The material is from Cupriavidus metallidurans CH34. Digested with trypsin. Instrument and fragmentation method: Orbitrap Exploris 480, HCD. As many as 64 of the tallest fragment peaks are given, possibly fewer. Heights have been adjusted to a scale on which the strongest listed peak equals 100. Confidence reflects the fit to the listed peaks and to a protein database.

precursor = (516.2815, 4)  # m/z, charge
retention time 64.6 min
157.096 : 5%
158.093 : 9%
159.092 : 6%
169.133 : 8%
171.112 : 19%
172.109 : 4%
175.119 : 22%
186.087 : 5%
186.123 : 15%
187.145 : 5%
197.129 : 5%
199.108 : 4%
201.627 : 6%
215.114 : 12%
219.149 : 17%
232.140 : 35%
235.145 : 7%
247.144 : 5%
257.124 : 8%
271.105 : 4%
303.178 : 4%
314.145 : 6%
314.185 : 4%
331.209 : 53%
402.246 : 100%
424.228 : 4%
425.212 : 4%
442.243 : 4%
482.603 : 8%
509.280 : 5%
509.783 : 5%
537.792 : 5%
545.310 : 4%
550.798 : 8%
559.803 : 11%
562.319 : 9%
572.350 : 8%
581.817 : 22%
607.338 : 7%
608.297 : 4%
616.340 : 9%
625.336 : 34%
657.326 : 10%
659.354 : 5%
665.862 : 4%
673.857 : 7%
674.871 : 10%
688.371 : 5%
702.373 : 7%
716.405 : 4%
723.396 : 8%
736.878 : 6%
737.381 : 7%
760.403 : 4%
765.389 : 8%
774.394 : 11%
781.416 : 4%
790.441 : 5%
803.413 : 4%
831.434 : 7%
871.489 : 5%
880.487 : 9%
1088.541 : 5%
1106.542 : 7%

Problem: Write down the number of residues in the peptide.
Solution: It has 21 residues.

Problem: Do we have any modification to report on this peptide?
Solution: Yep: deamidation on N13.

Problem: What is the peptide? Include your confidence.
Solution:
* AGQGKPELVHTLN[Deamidated]GSGLAVGR (0.99)

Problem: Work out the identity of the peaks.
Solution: 175.119 -> y_1 +R, 232.140 -> y_2 +G, 331.209 -> y_3 +V, 402.246 -> y_4 +A, 201.627 -> y_4²⁺, 572.350 -> y_6 +GL, 716.405 -> y_8 +GS, 831.434 -> y_9 +N[Deamidated], 257.124 -> b_3 +AGQ, 314.145 -> b_4 +G, 442.243 -> b_5 +K, 781.416 -> b_8 +PEL, 880.487 -> b_9 +V, 509.280 -> b_10²⁺ +H, 559.803 -> b_11²⁺ +T, 616.340 -> b_12²⁺ +L, 673.857 -> b_13²⁺ +N[Deamidated], 702.373 -> b_14²⁺ +G, 774.394 -> b_16²⁺ +SG, 158.093 -> y_1-NH3, 215.114 -> y_2-NH3, 314.185 -> y_3-NH3, 424.228 -> b_5-H2O, 425.212 -> b_5-NH3, 550.798 -> b_11-H2O²⁺, 607.338 -> b_12-H2O²⁺, 736.878 -> b_15-H2O²⁺, 765.389 -> b_16-H2O²⁺, 157.096 -> int VG, 171.112 -> int GL, 186.087 -> int GQ, 186.123 -> int GK, 509.783 -> b_10²⁺+i, 737.381 -> b_15-H2O²⁺+i